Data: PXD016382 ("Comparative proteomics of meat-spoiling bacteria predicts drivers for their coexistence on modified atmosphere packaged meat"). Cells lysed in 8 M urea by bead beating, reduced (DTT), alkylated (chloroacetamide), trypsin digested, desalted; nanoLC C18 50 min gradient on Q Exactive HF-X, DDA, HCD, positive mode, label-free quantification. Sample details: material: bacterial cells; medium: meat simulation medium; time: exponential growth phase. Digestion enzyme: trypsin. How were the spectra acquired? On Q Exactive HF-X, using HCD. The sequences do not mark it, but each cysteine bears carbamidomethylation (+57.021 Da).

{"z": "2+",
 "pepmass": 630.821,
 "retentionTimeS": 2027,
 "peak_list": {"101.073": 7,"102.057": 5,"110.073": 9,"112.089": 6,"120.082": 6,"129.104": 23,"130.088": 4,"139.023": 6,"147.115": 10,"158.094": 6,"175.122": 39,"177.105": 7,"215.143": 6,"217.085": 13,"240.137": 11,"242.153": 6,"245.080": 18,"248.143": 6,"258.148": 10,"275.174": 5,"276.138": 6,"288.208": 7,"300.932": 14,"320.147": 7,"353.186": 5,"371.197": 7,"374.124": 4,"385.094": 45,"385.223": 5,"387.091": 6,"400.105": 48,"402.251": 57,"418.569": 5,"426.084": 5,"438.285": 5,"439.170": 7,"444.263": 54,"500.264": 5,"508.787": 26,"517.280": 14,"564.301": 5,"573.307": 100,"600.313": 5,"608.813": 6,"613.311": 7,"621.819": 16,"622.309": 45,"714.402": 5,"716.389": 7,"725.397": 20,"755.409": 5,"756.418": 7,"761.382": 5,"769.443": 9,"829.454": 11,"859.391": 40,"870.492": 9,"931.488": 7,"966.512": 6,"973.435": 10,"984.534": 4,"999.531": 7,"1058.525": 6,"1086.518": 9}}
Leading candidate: DEETRIDNLR
How sure: high
Monoisotopic mass: 1259.6106 Da
Intensity explained: 58%
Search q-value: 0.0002
Residues the ladder does not order: T4-I6
Marked peaks: 573.307 y9++; 402.251 y3; 444.263 y7++; 622.309 precursor-NH3++; 859.391 b7; 175.122 y1; 508.787 y8++; 245.080 b2; 621.819 precursor-H2O++; 517.280 y4; 217.085 a2; 973.435 b8; 769.443 y6-NH3; 870.492 y7-NH3; 1086.518 b9; 288.208 y2; 999.531 y8-NH3; 1058.525 a9; 112.089 Imm-R-NH3; 158.094 y1-NH3; 385.223 y3-NH3; 564.301 y9-H2O++; 102.057 Imm-E; 374.124 b3